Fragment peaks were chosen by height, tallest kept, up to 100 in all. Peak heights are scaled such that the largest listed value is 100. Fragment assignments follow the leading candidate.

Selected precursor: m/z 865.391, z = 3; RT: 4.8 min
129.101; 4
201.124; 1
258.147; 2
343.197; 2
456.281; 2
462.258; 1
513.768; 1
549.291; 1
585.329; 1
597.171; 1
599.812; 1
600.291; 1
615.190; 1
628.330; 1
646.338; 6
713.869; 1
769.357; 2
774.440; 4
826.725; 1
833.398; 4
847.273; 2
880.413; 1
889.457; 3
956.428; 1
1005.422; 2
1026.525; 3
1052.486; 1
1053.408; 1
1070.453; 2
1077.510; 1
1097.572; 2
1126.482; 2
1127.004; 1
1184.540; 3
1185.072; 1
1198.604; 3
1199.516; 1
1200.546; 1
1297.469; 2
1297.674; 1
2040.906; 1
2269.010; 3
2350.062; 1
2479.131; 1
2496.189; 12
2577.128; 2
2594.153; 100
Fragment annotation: y4 at 462.258 | y5 at 549.291 | y6 at 646.338 | y7 at 774.440 | y8 at 889.457 | y9 at 1026.525 | y9++ at 513.768 | y10 at 1097.572 | y11 at 1198.604 | y11++ at 599.812 | y12 at 1297.674 | y13++ at 713.869 | y18++ at 1005.422 | y20++ at 1126.482 | b3 at 343.197 | b4 at 456.281 | b5 at 585.329 | b9 at 1053.408 | b11 at 1297.469 | y1-H2O at 129.101 | y2-H2O at 258.147 | y6-H2O at 628.330 | y18-H3PO4++ at 956.428 | y19-H3PO4 at 2040.906 | y20-H3PO4++ at 1077.510 | y21-H3PO4 at 2269.010 | y22-H3PO4++ at 1184.540 | b7-H3PO4 at 769.357 | b10-H3PO4 at 1070.453 | b11-H3PO4 at 1199.516 | b22-H3PO4 at 2350.062 | precursor at 2594.153
Potential peptides:
  KVDLES(ph)DGEDEVTAHDKPSSVEK - very strong, 99%
Elemental formula: C104H169N28O47P; Calculated monoisotopic mass: 2593.1433 Da; Intensity explained: 84%; Backbone bonds with an ion: 14 of 22; Precursor neutral mass: 2593.151 Da

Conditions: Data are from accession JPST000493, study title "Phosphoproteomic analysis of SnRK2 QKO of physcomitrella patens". The sample: organism: Physcomitrella patens. Digest: trypsin. Instrument: TripleTOF 5600.